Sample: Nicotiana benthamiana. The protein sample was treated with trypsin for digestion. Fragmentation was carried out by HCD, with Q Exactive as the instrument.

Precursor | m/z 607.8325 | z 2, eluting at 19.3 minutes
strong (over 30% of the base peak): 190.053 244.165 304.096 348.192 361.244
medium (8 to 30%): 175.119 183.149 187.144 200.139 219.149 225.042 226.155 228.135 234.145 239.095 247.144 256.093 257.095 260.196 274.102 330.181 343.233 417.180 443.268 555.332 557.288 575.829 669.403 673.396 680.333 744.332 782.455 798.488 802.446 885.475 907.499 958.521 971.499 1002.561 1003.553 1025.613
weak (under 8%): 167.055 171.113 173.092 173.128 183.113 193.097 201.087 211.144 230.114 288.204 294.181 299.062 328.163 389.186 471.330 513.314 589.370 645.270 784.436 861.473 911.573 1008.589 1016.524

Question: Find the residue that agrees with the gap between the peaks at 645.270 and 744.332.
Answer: A residue mass of 99.068, that of valine (V), matches the observed gap of 99.062.

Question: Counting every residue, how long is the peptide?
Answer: It has 10 residues.

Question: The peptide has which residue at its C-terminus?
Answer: Residue: lysine (K).

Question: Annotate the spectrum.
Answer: 244.165 [y2] | 190.053 [b1] | 304.096 [b2] | 971.499 [b8] | 575.829 [precursor-CH4SO++] | 744.332 [b6] | 798.488 [y7] | 1025.613 [y9] | 343.233 [y3] | 907.499 [b8-CH4SO] | 226.155 [y2-H2O] | 417.180 [b3] | 680.333 [b6-CH4SO] | 471.330 [y4] | 1008.589 [y9-NH3] | 328.163 [NNV internal] | 645.270 [b5] | 911.573 [y8] | 389.186 [a3] | 513.314 [y9++]

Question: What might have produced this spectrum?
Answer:
1) (+42.01)-M(+15.99)NLNNVKVPK: almost certain, 99%

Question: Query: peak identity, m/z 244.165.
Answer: m/z 244.165, ion y2, the last 2 residues (PK), charge 1+.

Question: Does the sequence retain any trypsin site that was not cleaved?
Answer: Uncut after K7; total 1.